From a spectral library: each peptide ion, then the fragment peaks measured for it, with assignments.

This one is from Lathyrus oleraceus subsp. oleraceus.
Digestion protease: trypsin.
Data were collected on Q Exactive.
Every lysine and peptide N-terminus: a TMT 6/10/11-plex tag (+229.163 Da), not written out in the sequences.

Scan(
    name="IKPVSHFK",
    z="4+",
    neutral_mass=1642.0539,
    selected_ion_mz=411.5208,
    ions=[
    (110.071, 92, "immonium H"),
    (120.081, 27, "immonium F"),
    (158.133, 2),
    (169.133, 5),
    (173.149, 4),
    (175.119, 2),
    (179.093, 4),
    (184.169, 3),
    (186.153, 3),
    (188.159, 3),
    (197.103, 2, "internal SH-CO"),
    (207.087, 2, "internal SH-H2O"),
    (222.157, 2),
    (225.098, 5, "internal SH"),
    (230.170, 72, "tag ion"),
    (247.197, 2),
    (248.181, 4),
    (253.248, 100),
    (255.251, 75),
    (257.141, 2, "internal HF-CO"),
    (257.259, 45),
    (259.265, 24),
    (285.134, 3, "internal HF"),
    (313.243, 7),
    (315.258, 9, "a1+"),
    (328.765, 2),
    (330.270, 3),
    (330.705, 5, "y3++"),
    (331.255, 2),
    (343.254, 13, "b1+"),
    (349.304, 2),
    (351.260, 5),
    (374.220, 3, "y4++"),
    (376.275, 53, "y1+"),
    (385.791, 2),
    (386.260, 5),
    (399.286, 4, "b3++"),
    (434.320, 3),
    (448.319, 2),
    (477.331, 5),
    (478.841, 3),
    (491.842, 2),
    (517.400, 3),
    (523.344, 57, "y2+"),
    (543.388, 6),
    (545.395, 5),
    (660.403, 4, "y3+"),
    (672.516, 20, "a2+"),
    (700.509, 70, "b2+"),
    (711.509, 4),
    (741.522, 2),
    (747.432, 3, "y4+"),
    (868.638, 59, "a4+"),
    (896.632, 47, "b4+"),
    (939.673, 11),
    (955.668, 28, "a5+"),
    (963.361, 2),
    (965.656, 26, "b5-H2O+"),
    (983.664, 49, "b5+"),
    (1091.777, 9),
    (1092.731, 11),
    (1235.623, 3),
    (1508.361, 3),
    (1553.527, 3)
]
)
ID confidence: 99%

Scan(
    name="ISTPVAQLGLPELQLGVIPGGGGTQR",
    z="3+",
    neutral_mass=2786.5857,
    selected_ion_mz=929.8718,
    ions=[
    (110.072, 23),
    (120.081, 7),
    (136.076, 5),
    (169.133, 7, "internal PV-CO"),
    (175.119, 21, "y1+"),
    (197.128, 13, "internal PV"),
    (200.103, 15, "internal AQ"),
    (225.123, 6),
    (227.102, 63, "internal PE"),
    (230.170, 47, "tag ion"),
    (242.150, 14, "internal QL"),
    (253.248, 49),
    (255.253, 41),
    (257.262, 35),
    (259.268, 21),
    (268.165, 7, "internal PVA"),
    (269.125, 4, "internal PGGG"),
    (286.151, 4, "y2-NH3+"),
    (315.259, 11, "a1+"),
    (340.186, 27, "internal LPE"),
    (343.254, 25, "b1+"),
    (357.212, 9),
    (376.276, 8),
    (397.208, 22, "internal GLPE"),
    (430.286, 15, "b2+"),
    (442.322, 7),
    (468.245, 19, "internal PELQ"),
    (503.338, 7, "a3+"),
    (513.325, 13, "b3-H2O+"),
    (531.334, 46, "b3+"),
    (541.391, 10),
    (551.251, 10),
    (589.390, 5),
    (597.335, 5),
    (600.391, 5, "a4+"),
    (610.360, 8),
    (627.381, 10),
    (628.385, 18, "b4+"),
    (632.310, 6, "y7+"),
    (669.328, 7),
    (698.321, 11),
    (699.460, 15, "a5+"),
    (712.338, 14, "y8-NH3+"),
    (727.455, 76, "b5+"),
    (729.363, 100, "y8+"),
    (798.492, 68, "b6+"),
    (815.515, 5),
    (817.425, 5),
    (842.448, 25, "y9+"),
    (898.553, 4, "a7+"),
    (926.551, 54, "b7+"),
    (941.517, 7, "y10+"),
    (998.538, 56, "y11+"),
    (1008.529, 8),
    (1014.584, 4),
    (1039.630, 23, "b8+"),
    (1096.656, 56, "b9+"),
    (1111.622, 19, "y12+"),
    (1181.750, 14, "a10+"),
    (1209.745, 30, "b10+"),
    (1239.689, 8, "y13+"),
    (1348.753, 8),
    (1578.865, 18, "y16+"),
    (1858.031, 23)
]
)
ID confidence: 99%

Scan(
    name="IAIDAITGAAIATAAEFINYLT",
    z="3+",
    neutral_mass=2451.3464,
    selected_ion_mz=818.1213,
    ions=[
    (120.081, 12, "immonium F"),
    (136.076, 22, "immonium Y"),
    (141.066, 3, "internal TG-H2O"),
    (157.133, 2, "internal AI-CO"),
    (159.077, 4, "internal TG"),
    (173.092, 5, "internal AT"),
    (185.128, 2, "internal AI"),
    (197.128, 5),
    (200.103, 3, "internal GAA"),
    (201.087, 3, "internal AE"),
    (215.139, 4, "y2-H2O+"),
    (226.119, 4, "internal ATA-H2O"),
    (228.134, 4, "internal IN"),
    (230.114, 11, "internal TGA"),
    (230.170, 7, "tag ion"),
    (233.150, 3, "y2+"),
    (233.164, 4),
    (244.129, 5, "internal ATA"),
    (250.118, 5, "internal NY-CO"),
    (253.247, 5),
    (255.256, 8),
    (268.165, 6),
    (272.124, 5, "internal AAE"),
    (278.113, 5, "internal NY"),
    (301.151, 5, "internal TGAA"),
    (343.254, 7, "b1+"),
    (348.156, 6, "internal AEF"),
    (355.161, 2),
    (357.223, 7),
    (375.202, 6, "internal FIN"),
    (391.197, 8, "internal INY"),
    (413.766, 17),
    (414.291, 11, "b2+"),
    (423.660, 3),
    (442.277, 3),
    (464.290, 8),
    (492.801, 9),
    (502.230, 5),
    (519.705, 3),
    (521.173, 3),
    (522.816, 3),
    (527.375, 8, "b3+"),
    (559.978, 3),
    (563.838, 13),
    (566.322, 4),
    (573.266, 4),
    (642.402, 51, "b4+"),
    (713.439, 96, "b5+"),
    (765.382, 4),
    (798.527, 5, "a6+"),
    (826.524, 32, "b6+"),
    (864.620, 4),
    (891.414, 4),
    (909.562, 52, "b7-H2O+"),
    (927.569, 8, "b7+"),
    (966.582, 100, "b8-H2O+"),
    (984.594, 9, "b8+"),
    (1055.632, 38, "b9+"),
    (1126.666, 28, "b10+"),
    (1176.832, 5),
    (1300.303, 5),
    (1857.227, 7),
    (1857.468, 6),
    (1857.884, 6)
]
)
ID confidence: 99%

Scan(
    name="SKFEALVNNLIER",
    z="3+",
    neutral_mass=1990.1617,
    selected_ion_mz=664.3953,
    ions=[
    (110.072, 4),
    (112.087, 3, "immonium R-NH3"),
    (116.071, 3),
    (120.081, 4, "immonium F"),
    (158.092, 3, "y1-NH3+"),
    (173.149, 4),
    (175.119, 29, "y1+"),
    (186.153, 4),
    (229.093, 7, "internal NN"),
    (230.170, 32, "tag ion"),
    (253.248, 100),
    (255.252, 70),
    (257.260, 47),
    (259.268, 36),
    (269.124, 3),
    (287.135, 3, "y2-NH3+"),
    (289.207, 3, "a1+"),
    (304.161, 4, "y2+"),
    (311.239, 3),
    (317.202, 4, "b1+"),
    (342.177, 5, "internal NNL"),
    (376.276, 3),
    (417.246, 4, "y3+"),
    (475.288, 3),
    (530.330, 5, "y4+"),
    (639.415, 3),
    (644.371, 3, "y5+"),
    (646.464, 7, "a2+"),
    (674.462, 6, "b2+"),
    (758.416, 11, "y6+"),
    (793.532, 9, "a3+"),
    (795.452, 3),
    (821.528, 3, "b3+"),
    (838.494, 4),
    (857.484, 9, "y7+"),
    (866.489, 3),
    (922.575, 18, "a4+"),
    (950.570, 51, "b4+"),
    (970.568, 6, "y8+"),
    (993.613, 12, "a5+"),
    (1021.611, 53, "b5+"),
    (1041.602, 9, "y9+"),
    (1106.694, 16, "a6+"),
    (1134.689, 60, "b6+"),
    (1233.759, 27, "b7+"),
    (1317.719, 7, "y11+"),
    (1347.803, 36, "b8+"),
    (1416.827, 3),
    (1433.856, 5, "a9+"),
    (1444.821, 3, "b9-NH3+"),
    (1461.844, 26, "b9+"),
    (1529.894, 4),
    (1664.911, 3),
    (1675.920, 4),
    (1677.908, 3),
    (1680.948, 5),
    (1682.934, 11),
    (1684.930, 3),
    (1762.006, 4),
    (1817.023, 3),
    (1819.021, 4),
    (1834.039, 11),
    (1836.048, 35),
    (1991.168, 31, "precursor+")
]
)
ID confidence: 99%